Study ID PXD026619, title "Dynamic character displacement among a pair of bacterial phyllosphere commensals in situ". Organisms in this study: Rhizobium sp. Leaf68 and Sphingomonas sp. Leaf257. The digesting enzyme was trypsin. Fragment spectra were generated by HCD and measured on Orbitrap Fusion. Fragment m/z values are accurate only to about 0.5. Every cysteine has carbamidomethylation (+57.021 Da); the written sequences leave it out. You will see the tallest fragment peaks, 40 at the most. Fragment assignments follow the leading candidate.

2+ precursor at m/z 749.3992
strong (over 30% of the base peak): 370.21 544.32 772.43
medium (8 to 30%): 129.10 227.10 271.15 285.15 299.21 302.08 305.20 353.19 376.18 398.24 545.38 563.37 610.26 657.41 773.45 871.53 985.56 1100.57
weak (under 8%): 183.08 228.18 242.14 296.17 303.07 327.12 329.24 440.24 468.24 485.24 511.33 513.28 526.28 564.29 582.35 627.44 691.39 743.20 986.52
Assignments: 305.20 y3 +SAK, 376.18 y4 +A, 544.32 y6 +PA, 657.41 y7 +I, 772.43 y8 +D, 871.53 y9 +V, 985.56 y10 +N, 1100.57 y11 +D, 129.10 b2 +AG, 242.14 b3 +I, 299.21 b4 +G, 398.24 b5 +V, 513.28 b6 +D, 627.44 b7 +N, 526.28 y6-H2O, 610.26 b7-NH3, 271.15 a4, 370.21 a5, 485.24 a6, 545.38 y6 isotope, 773.45 y8 isotope, 986.52 y10 isotope
Leading candidate: AGIGVDNVDIPAASAK
Match probability: 99%
Precursor mass error: +0.3 ppm
Backbone bonds with an ion: 11 of 15
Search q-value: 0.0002
Measured neutral mass: 1496.784 Da
Residues the ladder does not order: A1-G2, P11-A12, S14-K16